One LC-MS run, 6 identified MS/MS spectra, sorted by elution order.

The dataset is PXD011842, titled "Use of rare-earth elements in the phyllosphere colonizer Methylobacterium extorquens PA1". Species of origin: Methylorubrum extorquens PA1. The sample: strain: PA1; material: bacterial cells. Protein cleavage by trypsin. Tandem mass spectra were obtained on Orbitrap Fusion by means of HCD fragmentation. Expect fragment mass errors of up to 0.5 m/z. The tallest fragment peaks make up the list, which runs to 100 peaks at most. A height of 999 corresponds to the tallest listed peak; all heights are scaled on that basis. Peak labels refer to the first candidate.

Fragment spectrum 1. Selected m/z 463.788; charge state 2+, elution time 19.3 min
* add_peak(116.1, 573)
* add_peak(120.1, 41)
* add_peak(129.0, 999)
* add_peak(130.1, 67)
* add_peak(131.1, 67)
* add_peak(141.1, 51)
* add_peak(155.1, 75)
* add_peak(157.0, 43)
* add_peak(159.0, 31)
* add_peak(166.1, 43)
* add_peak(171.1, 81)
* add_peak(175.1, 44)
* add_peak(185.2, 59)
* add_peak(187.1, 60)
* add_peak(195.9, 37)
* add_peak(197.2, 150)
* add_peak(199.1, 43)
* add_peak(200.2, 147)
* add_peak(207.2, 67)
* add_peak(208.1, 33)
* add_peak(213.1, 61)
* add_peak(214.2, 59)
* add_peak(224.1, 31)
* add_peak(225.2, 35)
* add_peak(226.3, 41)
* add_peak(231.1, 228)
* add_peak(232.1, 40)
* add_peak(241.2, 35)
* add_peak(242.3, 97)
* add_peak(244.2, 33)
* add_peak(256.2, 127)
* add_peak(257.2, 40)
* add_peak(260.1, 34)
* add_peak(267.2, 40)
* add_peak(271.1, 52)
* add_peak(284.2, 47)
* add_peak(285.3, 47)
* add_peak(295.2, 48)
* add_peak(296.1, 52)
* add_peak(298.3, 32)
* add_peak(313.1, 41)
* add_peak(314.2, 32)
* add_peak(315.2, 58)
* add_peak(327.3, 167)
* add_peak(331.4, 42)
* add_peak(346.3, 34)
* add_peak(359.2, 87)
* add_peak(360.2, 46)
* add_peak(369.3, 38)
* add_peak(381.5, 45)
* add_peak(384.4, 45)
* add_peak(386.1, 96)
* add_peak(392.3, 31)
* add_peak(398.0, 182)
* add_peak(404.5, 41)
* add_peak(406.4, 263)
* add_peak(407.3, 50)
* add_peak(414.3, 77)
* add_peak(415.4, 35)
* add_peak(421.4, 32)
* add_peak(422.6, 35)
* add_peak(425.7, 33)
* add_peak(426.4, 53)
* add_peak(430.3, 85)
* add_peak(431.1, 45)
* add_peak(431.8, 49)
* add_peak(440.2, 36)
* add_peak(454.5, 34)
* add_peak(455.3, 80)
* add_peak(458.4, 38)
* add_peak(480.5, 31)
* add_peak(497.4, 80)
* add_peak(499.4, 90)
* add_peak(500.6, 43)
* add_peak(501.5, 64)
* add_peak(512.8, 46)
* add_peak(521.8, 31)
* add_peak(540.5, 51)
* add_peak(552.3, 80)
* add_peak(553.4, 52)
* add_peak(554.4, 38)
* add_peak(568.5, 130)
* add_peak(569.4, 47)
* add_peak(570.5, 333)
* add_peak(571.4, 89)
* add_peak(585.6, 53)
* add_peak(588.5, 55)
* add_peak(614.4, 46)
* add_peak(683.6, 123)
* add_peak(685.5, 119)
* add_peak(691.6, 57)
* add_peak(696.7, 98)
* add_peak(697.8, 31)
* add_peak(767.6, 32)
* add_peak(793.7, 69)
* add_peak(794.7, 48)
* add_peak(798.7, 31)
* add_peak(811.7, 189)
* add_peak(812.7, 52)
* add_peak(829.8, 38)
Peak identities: 116.1 (y1 +P) | 231.1 (y2 +D) | 359.2 (y3 +K) | 430.3 (y4 +A) | 614.4 (y6 +IA) | 685.5 (y7 +A) | 242.3 (b2 +KI) | 426.4 (b4 +AI) | 497.4 (b5 +A) | 568.5 (b6 +A) | 406.4 (b8^2 +KD) | 213.1 (y2-H2O) | 225.2 (b2-NH3) | 569.4 (b6 iso1)
Proposed peptide: KIAIAAKDP, near certain
PTMs: none
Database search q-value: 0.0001
Protein: Heat-shock protein Hsp20 (BK022_09830, A0A1S1P559)
Location: 135-143
Taxon: Methylorubrum extorquens

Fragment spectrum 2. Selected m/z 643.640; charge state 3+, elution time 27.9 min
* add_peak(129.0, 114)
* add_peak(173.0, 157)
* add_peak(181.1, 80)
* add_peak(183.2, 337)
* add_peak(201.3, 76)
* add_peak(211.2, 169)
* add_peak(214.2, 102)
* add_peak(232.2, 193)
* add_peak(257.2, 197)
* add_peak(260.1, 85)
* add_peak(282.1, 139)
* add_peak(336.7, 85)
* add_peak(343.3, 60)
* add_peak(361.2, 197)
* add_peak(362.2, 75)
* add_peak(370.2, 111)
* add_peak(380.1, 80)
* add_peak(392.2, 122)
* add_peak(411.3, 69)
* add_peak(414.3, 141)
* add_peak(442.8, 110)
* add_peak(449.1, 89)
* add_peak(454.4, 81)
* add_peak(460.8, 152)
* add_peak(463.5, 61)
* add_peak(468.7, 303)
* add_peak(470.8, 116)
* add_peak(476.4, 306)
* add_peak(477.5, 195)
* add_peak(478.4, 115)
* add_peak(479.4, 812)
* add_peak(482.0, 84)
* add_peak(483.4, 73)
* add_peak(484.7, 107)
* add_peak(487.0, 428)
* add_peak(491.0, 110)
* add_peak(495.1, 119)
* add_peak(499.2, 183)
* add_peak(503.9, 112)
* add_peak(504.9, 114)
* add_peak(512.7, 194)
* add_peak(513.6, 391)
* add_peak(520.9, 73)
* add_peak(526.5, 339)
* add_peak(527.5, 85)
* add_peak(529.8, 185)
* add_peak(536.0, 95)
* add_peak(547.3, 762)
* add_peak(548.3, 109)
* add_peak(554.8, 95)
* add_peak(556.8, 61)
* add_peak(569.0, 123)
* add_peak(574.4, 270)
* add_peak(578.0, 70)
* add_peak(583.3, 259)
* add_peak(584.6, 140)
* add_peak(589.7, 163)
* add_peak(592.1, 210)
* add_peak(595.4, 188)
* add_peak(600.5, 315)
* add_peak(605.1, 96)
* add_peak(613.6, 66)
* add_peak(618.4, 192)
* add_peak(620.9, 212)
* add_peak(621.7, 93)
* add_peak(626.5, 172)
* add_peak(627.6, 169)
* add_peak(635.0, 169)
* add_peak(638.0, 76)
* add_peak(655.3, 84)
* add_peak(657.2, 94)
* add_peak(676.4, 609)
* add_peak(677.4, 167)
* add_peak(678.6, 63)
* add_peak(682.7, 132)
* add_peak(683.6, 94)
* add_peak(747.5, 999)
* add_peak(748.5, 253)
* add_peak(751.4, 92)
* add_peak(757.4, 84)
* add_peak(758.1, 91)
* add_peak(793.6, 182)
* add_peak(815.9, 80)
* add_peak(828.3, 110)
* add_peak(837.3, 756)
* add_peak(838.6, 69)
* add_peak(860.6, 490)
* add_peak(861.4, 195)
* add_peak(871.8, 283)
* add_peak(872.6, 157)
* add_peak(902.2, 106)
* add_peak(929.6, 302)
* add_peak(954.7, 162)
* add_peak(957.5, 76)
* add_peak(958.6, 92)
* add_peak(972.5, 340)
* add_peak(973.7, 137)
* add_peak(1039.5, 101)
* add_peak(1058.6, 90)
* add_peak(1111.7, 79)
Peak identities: 232.2 (y2 +GR) | 361.2 (y3 +E) | 181.1 (y3^2) | 476.4 (y4 +D) | 547.3 (y5 +A) | 676.4 (y6 +E) | 747.5 (y7 +A) | 860.6 (y8 +L) | 957.5 (y9 +P) | 479.4 (y9^2) | 1058.6 (y10 +T) | 758.1 (y14^2) | 793.6 (y15^2 +A) | 837.3 (y16^2 +S) | 929.6 (y18^2 +GQ) | 257.2 (b3 +AGQ) | 972.5 (b10) | 487.0 (b10^2) | 592.1 (b12^2 +PL) | 520.9 (y10-H2O^2) | 526.5 (b11-H2O^2) | 638.0 (prec-H2O^3) | 548.3 (y5 iso1) | 677.4 (y6 iso1) | 748.5 (y7 iso1) | 861.4 (y8 iso1)
Proposed peptide: AGQSANRADTPLAEADEGR, near certain
PTMs: none
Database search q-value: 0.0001
Protein: Adenosine 5'-phosphosulfate reductase (cysH, A0A1S1P297)
Location: 146-164
Taxon: Methylorubrum extorquens

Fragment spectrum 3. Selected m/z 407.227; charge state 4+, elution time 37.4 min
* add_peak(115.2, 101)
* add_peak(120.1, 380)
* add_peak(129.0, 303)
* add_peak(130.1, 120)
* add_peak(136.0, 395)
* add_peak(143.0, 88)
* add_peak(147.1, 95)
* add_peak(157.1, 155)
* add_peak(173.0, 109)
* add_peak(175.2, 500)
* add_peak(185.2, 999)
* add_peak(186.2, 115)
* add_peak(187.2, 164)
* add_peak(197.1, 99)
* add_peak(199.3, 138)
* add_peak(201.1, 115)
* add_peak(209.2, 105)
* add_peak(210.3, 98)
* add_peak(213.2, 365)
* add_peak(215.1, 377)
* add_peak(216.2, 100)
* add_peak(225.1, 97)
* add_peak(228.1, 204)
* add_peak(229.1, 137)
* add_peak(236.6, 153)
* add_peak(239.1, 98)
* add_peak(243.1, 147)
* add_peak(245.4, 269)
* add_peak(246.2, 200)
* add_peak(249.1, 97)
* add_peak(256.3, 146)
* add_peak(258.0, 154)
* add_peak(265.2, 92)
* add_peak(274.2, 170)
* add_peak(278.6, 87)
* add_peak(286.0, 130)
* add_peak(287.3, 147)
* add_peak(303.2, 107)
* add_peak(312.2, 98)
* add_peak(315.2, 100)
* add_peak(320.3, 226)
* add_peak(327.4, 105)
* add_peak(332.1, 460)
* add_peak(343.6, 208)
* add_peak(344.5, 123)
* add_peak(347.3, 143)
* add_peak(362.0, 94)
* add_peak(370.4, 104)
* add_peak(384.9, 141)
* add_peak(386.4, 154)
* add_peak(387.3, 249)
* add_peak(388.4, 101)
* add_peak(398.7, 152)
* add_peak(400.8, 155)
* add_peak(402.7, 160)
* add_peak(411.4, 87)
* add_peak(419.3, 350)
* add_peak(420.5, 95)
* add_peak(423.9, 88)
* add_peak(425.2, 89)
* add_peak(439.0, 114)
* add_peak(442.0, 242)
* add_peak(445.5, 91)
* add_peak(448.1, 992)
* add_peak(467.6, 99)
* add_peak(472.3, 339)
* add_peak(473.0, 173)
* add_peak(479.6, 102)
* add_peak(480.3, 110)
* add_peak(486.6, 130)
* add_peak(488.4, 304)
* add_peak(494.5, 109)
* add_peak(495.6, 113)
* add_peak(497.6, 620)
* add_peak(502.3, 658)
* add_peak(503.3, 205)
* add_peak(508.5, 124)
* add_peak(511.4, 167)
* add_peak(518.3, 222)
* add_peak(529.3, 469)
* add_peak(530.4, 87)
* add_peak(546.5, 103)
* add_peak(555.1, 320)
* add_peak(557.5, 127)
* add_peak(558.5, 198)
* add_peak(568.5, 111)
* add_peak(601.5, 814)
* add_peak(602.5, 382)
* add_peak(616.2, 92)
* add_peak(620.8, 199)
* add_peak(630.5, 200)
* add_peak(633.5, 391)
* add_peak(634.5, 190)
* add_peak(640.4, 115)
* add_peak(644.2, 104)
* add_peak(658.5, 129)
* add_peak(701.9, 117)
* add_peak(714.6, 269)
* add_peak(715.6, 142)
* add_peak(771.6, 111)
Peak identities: 175.2 (y1 +R) | 274.2 (y2 +V) | 387.3 (y3 +L) | 502.3 (y4 +D) | 448.1 (y7^2 +VRH) | 497.6 (y8^2 +V) | 332.1 (y8^3) | 555.1 (y9^2 +D) | 419.3 (b3 +FRD) | 518.3 (b4 +V) | 633.5 (b5 +D) | 494.5 (b8^2 +VVR) | 157.1 (y1-H2O) | 256.3 (y2-H2O) | 120.1 (immonium F) | 420.5 (b3 iso1) | 503.3 (y4 iso1) | 634.5 (b5 iso1)
Proposed peptide: FRDVDVVRHDLVR, near certain
PTMs: none
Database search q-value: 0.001

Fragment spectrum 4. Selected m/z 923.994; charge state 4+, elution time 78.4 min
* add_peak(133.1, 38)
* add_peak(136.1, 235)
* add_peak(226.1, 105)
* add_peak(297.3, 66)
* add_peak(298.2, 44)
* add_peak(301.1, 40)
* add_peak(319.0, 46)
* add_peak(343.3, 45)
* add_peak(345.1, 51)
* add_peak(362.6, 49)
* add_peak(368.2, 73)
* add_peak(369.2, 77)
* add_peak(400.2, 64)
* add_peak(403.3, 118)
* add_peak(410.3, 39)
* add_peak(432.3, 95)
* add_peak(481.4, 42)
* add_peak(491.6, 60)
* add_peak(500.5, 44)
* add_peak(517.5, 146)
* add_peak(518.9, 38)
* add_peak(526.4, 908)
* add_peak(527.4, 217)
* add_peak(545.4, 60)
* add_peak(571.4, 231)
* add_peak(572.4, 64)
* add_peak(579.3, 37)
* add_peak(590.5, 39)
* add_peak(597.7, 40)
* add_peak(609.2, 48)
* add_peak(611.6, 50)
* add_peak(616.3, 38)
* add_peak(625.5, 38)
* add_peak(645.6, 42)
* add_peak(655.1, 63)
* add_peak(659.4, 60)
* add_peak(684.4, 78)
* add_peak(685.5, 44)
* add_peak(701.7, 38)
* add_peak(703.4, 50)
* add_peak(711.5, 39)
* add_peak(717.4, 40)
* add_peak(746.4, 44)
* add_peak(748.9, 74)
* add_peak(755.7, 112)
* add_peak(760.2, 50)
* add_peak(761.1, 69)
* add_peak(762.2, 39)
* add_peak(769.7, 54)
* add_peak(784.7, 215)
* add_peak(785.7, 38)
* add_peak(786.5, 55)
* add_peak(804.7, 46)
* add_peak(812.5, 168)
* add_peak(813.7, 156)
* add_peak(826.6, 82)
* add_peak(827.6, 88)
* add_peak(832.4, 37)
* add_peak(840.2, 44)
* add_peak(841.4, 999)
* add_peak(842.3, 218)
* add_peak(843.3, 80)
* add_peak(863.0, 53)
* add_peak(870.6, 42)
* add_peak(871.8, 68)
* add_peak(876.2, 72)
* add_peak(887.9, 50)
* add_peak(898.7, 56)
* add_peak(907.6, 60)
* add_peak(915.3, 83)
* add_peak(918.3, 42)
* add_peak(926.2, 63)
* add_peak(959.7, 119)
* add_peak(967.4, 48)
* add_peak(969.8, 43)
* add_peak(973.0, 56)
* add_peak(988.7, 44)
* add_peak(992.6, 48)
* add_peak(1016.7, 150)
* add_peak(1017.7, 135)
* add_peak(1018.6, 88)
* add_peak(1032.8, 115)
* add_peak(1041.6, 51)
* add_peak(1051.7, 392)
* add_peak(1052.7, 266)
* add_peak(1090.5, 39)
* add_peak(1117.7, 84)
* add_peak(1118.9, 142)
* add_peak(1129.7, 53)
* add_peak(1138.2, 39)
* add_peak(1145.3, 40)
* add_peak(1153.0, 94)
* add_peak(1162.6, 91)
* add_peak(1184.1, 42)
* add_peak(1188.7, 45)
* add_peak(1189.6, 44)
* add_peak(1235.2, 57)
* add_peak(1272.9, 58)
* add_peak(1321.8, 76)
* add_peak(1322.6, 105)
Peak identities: 571.4 (y5) | 684.4 (y6 +L) | 755.7 (y7 +A) | 826.6 (y8 +A) | 1051.7 (y10 +PQ) | 526.4 (y10^2) | 517.5 (b11^2) | 784.7 (b17^2) | 841.4 (b18^2 +L) | 1032.8 (b22^2) | 1118.9 (b24^2 +DG) | 1016.7 (b11-NH3) | 1129.7 (b12-NH3) | 959.7 (b21-H2O^2) | 226.1 (a2) | 297.3 (a3) | 136.1 (immonium Y) | 572.4 (y5 iso1) | 685.5 (y6 iso1) | 1052.7 (y10 iso1)
Proposed peptide: RPAAIAPEAGVIAAAHALPASQDGSYGVPQAALPEAVR, very likely
PTMs: none
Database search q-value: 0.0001
Protein: Cell divisionFtsK/SpoIIIE (Mchl_4404, B7KN63)
Location: 116-153
Taxon: Methylorubrum extorquens

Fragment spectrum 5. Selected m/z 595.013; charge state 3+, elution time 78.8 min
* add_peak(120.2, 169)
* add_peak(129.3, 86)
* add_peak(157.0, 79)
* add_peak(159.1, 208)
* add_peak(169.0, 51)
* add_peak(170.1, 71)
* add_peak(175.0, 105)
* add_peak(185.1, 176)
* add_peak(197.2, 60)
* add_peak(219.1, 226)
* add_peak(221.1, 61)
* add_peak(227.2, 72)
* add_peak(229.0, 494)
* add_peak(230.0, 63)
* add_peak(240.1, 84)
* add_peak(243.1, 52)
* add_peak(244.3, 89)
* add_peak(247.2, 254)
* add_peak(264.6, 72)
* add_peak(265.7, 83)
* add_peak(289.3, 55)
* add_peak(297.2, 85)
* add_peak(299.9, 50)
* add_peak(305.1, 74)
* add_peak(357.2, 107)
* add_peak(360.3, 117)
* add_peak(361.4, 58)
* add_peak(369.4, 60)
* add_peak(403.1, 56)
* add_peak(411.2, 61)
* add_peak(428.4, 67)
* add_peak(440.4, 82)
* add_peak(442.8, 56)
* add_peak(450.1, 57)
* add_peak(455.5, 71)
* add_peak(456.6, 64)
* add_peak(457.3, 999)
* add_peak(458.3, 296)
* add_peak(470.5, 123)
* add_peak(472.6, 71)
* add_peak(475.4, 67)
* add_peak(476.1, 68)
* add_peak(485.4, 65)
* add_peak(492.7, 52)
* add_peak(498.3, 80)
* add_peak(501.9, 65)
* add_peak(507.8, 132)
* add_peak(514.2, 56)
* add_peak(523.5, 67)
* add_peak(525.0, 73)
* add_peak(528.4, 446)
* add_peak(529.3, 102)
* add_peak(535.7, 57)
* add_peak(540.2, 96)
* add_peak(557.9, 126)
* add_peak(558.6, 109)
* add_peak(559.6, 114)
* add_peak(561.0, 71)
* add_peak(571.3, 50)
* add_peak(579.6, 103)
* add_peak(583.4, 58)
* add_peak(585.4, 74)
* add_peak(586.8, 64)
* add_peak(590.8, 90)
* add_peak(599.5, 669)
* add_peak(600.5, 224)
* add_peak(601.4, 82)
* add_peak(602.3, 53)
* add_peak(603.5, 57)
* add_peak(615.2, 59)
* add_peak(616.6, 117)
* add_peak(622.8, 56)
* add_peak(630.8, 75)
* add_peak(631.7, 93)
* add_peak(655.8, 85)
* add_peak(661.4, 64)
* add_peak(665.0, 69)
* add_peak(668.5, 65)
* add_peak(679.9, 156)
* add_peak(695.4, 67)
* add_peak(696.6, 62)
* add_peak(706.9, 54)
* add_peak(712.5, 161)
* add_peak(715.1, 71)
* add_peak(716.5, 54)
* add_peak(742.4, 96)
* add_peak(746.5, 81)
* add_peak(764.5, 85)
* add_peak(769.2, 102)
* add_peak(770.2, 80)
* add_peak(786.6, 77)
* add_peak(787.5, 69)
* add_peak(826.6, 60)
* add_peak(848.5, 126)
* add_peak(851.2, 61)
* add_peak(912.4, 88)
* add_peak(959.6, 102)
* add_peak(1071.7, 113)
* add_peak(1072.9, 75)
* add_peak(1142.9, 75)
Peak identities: 175.0 (y1 +R) | 289.3 (y3 +GG) | 360.3 (y4 +A) | 457.3 (y5 +P) | 528.4 (y6 +A) | 599.5 (y7 +A) | 769.2 (y16^2) | 247.2 (b2 +VF) | 1071.7 (b10) | 440.4 (y5-NH3) | 219.1 (a2) | 229.0 (y5^2 or b2-H2O) | 357.2 (b4-H2O or y8^2) | 712.5 (y8 or b14^2) | 120.2 (immonium F) | 458.3 (y5 iso1) | 529.3 (y6 iso1) | 600.5 (y7 iso1) | 1072.9 (b10 iso1)
Proposed peptide: VFAGNLKDLLLAAPAGGR, near certain
PTMs: none
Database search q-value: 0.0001

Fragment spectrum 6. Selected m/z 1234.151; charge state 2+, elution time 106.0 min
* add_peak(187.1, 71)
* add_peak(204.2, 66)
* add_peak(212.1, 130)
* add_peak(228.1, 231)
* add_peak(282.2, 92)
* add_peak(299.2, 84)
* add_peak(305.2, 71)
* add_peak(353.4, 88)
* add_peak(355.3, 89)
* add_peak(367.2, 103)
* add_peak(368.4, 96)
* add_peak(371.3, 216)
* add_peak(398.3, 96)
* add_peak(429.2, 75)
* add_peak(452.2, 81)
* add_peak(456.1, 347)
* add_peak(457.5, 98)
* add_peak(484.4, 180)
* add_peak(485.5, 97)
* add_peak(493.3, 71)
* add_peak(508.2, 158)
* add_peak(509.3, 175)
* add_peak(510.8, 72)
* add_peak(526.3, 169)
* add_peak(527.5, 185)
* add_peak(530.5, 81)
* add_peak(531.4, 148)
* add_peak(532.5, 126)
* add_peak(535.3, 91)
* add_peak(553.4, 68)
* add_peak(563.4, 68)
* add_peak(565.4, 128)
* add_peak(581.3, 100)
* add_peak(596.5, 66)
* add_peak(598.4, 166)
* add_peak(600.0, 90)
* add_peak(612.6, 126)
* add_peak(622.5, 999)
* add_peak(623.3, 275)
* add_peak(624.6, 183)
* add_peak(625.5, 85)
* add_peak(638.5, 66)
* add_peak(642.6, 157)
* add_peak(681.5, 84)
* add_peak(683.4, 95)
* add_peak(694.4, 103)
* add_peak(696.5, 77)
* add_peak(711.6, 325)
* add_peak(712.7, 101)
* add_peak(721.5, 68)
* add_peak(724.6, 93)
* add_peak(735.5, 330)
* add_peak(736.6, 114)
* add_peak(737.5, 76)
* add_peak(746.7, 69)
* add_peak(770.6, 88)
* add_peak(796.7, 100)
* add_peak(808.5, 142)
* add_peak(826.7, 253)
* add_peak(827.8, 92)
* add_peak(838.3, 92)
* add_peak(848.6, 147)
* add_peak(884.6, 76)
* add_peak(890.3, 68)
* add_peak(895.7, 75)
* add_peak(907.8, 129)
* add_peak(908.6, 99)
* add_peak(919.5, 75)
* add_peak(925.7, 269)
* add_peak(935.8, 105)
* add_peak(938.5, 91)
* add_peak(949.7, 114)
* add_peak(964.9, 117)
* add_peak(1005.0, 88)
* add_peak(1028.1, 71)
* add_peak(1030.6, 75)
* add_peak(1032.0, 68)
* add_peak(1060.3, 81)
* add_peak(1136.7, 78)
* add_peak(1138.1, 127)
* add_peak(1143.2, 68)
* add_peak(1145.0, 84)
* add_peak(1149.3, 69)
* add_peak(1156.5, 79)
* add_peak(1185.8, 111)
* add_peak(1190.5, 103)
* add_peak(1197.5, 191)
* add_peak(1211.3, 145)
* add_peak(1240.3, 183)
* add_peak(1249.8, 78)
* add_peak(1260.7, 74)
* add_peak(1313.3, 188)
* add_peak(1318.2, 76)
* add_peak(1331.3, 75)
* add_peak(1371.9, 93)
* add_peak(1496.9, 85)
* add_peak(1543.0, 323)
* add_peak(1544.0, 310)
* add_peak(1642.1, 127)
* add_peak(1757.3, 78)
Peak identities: 204.2 (y2 +GK) | 565.4 (y6) | 622.5 (y7 +G) | 735.5 (y8 +I) | 848.6 (y9 +L) | 919.5 (y10 +A) | 1260.7 (y13 +EIV) | 1543.0 (y16 +PNA) | 1642.1 (y17 +V) | 935.8 (y19^2 +LD) | 371.3 (b4) | 484.4 (b5 +I) | 598.4 (b6 +N) | 711.6 (b7 +L) | 826.7 (b8 +D) | 925.7 (b9 +V) | 1136.7 (b11 +PN) | 353.4 (b4-H2O) | 808.5 (b8-H2O) | 623.3 (y7 iso1) | 712.7 (b7 iso1) | 736.6 (y8 iso1) | 827.8 (b8 iso1) | 1544.0 (y16 iso1)
Proposed peptide: ALEGINLDVPNAEIVALIGGSGC[+57.0215]GK, near certain
PTMs: carbamidomethylation on C23
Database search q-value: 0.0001